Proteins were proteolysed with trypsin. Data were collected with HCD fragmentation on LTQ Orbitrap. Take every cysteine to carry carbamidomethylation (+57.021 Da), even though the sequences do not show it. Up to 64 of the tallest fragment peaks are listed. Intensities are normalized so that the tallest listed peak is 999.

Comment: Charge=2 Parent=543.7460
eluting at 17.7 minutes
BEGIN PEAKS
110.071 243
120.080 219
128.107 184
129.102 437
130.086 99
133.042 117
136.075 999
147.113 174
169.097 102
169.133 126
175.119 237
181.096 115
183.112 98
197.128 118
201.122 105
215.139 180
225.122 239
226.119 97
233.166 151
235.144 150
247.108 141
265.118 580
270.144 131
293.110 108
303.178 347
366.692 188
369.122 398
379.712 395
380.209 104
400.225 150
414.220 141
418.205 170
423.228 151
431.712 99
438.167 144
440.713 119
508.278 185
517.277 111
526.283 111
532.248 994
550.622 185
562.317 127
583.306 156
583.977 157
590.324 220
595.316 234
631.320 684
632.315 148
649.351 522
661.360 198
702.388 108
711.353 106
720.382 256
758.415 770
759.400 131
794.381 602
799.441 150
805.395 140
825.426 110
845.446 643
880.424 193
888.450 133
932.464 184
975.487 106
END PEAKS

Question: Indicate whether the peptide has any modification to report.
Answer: None to report.

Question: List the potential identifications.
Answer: EYYVNDAGR (prob. 0.99)

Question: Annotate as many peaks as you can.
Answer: 136.08 (immonium Y), 175.12 (y1+), 265.12 (a2+), 293.11 (b2+), 303.18 (y3+), 418.21 (y4+), 438.17 (b3-H2O+), 532.25 (y5+), 631.32 (y6+), 794.38 (y7+)

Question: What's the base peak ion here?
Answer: m/z 136.075 is immonium Y: the immonium ion of tyrosine.

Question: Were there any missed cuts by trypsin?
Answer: Missed cleavages: none.